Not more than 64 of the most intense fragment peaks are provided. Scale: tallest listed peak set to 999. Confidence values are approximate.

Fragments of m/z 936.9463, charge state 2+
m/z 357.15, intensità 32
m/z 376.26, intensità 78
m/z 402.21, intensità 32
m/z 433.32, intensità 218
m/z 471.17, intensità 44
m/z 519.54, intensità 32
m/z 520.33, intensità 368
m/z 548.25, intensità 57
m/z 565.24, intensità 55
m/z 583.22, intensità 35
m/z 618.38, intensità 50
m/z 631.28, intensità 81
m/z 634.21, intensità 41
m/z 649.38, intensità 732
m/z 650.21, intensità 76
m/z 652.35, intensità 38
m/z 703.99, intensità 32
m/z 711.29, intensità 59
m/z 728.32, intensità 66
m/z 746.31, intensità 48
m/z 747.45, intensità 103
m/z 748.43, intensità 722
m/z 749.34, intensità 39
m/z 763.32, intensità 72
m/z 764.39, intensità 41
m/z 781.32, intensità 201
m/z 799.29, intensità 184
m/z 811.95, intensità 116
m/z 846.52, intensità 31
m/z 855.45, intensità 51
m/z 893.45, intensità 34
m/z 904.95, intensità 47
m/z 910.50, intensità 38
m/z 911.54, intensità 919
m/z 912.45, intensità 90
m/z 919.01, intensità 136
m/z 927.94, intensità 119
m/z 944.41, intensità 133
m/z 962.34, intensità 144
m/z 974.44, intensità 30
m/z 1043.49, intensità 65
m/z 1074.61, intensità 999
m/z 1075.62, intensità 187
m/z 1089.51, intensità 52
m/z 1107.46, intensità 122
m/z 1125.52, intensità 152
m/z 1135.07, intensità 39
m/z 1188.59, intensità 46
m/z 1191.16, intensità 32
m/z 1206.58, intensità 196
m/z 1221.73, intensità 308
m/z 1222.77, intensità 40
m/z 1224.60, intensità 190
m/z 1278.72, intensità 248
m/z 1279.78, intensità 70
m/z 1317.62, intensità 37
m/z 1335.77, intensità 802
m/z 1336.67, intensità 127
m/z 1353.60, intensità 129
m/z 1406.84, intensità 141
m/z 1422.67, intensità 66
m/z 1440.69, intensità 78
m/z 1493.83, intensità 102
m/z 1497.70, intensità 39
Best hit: YSESAGGFYYVESGK[+229.1629]
ID confidence: 99%
Bonds covered: 14 of 14 | Protein's organism: Homo sapiens | Measured neutral mass: 1871.878 Da | Order taken from the database: none
Fragment matches:
mz,ion
376.26,y(1)
433.32,y(2)
520.33,y(3)
634.21,b(7)-H2O
649.38,y(4)
650.21,y(4) isotope
652.35,b(7)
703.99,y(11)++
747.45,y(12)++
748.43,y(5)
749.34,y(5) isotope
781.32,b(8)-H2O
799.29,b(8)
811.95,y(13)++
855.45,y(14)++
893.45,y(6)-H2O
911.54,y(6)
912.45,y(6) isotope
927.94,prec-H2O++
944.41,b(9)-H2O
962.34,b(9)
1074.61,y(7)
1075.62,y(7) isotope
1107.46,b(10)-H2O
1125.52,b(10)
1206.58,b(11)-H2O
1221.73,y(8)
1222.77,y(8) isotope
1224.60,b(11)
1278.72,y(9)
1279.78,y(9) isotope
1317.62,y(10)-H2O
1335.77,y(10)
1336.67,y(10) isotope
1353.60,b(12)
1406.84,y(11)
1422.67,b(13)-H2O
1440.69,b(13)
1493.83,y(12)
1497.70,b(14)

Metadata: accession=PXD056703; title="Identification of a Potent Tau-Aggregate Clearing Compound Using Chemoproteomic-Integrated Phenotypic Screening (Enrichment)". The specimen is from Homo sapiens. Recorded for this sample: strain: SH-SY5Y; material: cell lysate; extract: streptavidin enrichment of probe-labelled proteins. Proteins were cut into peptides with trypsin. Precursors were fragmented using CID; instrument: Orbitrap Fusion Lumos. Fragment masses are of low resolution, good to about 0.5 m/z.